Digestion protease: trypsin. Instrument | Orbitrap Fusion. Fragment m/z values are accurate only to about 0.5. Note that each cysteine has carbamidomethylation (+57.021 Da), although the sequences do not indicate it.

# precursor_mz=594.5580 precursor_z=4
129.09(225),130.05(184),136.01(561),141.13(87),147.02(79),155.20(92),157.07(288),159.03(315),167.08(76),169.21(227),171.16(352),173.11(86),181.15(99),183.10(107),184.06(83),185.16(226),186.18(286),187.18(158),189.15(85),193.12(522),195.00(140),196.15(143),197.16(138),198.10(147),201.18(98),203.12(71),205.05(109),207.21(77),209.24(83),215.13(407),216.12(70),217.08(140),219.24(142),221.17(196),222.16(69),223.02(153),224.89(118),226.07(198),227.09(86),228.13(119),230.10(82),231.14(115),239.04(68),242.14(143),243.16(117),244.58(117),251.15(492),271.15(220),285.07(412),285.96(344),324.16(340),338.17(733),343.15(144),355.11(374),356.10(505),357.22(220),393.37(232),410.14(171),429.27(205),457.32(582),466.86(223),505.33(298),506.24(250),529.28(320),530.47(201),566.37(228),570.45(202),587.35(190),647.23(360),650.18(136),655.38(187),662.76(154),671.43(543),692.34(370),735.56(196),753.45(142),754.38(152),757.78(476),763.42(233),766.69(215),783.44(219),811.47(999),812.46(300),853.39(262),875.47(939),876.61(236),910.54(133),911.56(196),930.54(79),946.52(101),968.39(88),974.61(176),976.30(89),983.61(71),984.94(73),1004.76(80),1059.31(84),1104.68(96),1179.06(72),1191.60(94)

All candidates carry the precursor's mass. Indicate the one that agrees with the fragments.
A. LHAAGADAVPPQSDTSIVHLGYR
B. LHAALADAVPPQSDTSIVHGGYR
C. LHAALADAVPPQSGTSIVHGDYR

Candidate C, LHAALADAVPPQSGTSIVHGDYR.

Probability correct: 0.99
Peak annotations:
338.17  y_2
136.01  immonium Y
251.15  b_2
757.78  y_14²⁺
692.34  b_7
647.23  y_5
324.16  y_5²⁺
529.28  b_11²⁺
157.07  y_1-H2O
763.42  b_8
393.37  b_4
946.52  y_8
1104.68  y_10
1191.60  y_11